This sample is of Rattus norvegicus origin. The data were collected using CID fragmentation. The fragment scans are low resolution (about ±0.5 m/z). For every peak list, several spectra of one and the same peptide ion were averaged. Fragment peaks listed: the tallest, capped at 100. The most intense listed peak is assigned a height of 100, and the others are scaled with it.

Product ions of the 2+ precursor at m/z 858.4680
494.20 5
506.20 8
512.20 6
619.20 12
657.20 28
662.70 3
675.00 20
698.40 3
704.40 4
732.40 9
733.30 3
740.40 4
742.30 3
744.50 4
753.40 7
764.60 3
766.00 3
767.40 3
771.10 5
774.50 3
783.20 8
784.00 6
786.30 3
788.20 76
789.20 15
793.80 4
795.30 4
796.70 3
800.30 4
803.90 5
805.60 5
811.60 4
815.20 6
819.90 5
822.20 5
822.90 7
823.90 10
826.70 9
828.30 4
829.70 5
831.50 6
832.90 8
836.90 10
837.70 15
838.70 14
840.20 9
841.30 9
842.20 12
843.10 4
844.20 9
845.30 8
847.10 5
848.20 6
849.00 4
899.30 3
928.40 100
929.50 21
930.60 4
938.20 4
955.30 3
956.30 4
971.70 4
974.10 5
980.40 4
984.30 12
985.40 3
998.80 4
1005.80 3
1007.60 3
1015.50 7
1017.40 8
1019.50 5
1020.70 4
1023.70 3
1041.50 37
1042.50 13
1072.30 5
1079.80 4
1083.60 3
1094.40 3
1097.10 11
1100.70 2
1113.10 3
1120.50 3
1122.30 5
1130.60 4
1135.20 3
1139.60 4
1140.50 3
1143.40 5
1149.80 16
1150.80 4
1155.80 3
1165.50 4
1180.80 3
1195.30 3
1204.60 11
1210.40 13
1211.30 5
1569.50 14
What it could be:
1) E(-18.01)VVDSYLPVILDMIK | firm, 99%
Modifications: cyclisation to pyroglutamate on E1 | Molecular formula: C80H130N16O23S | Explained intensity: 49% | Bond coverage: 7 of 14 | Source protein: Prosaposin (Psap, P10960) | Protein positions: 108-122 | Protein's organism: Rattus norvegicus | Order not shown by the fragments: E1-S5, P8-V9, D12-I14
Marked peaks:
- 494.20: b5-H2O
- 506.20: y4
- 619.20: y5
- 657.20: b6-H2O
- 675.00: b6
- 732.40: y6
- 733.30: y6 M+1
- 788.20: b7
- 789.20: b7 M+1
- 928.40: y8
- 929.50: y8 M+1
- 984.30: b9
- 985.40: b9 M+1
- 1041.50: y9
- 1042.50: y9 M+1
- 1204.60: y10
- 1210.40: b11
- 1211.30: b11 M+1
- 1569.50: b14